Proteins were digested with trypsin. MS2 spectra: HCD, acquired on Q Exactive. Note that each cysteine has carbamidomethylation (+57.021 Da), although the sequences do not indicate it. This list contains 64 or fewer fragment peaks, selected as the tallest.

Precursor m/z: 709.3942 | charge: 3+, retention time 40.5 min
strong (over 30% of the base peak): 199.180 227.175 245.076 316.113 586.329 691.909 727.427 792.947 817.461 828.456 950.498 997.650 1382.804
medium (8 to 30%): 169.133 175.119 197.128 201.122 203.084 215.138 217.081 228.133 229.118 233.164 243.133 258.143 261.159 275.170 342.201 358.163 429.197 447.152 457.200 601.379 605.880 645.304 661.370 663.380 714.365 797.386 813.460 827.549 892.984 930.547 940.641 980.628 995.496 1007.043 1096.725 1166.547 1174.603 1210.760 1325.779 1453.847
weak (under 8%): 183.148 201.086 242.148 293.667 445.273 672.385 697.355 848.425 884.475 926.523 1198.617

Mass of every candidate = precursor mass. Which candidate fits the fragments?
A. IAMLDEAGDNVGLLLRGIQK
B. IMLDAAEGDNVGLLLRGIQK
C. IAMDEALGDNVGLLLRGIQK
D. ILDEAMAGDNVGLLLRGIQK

Chosen: D (ILDEAMAGDNVGLLLRGIQK).

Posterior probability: 0.99
Marked peaks: a2+ 199.180; int EA 201.086; int LD-CO 201.122; int AM 203.084; int DE-CO 217.081; b2+ 227.175; int LD 229.118; int IQ 242.148; int DE 245.076; y2-NH3+ 258.143; y2+ 275.170; int DEA 316.113; b3+ 342.201; int LDE 358.163; int LDEA 429.197; y4+ 445.273; int DEAM 447.152; y5+ 601.379; y11++ 605.880; y13++ 691.909; y14++ 727.427; y15++ 792.947; y7+ 827.549; y16++ 828.456; y17-NH3++ 884.475; y17++ 892.984; y18++ 950.498; y9-NH3+ 980.628; y9+ 997.650; y19++ 1007.043; y10+ 1096.725; y11+ 1210.760; y12+ 1325.779; y13+ 1382.804; y14+ 1453.847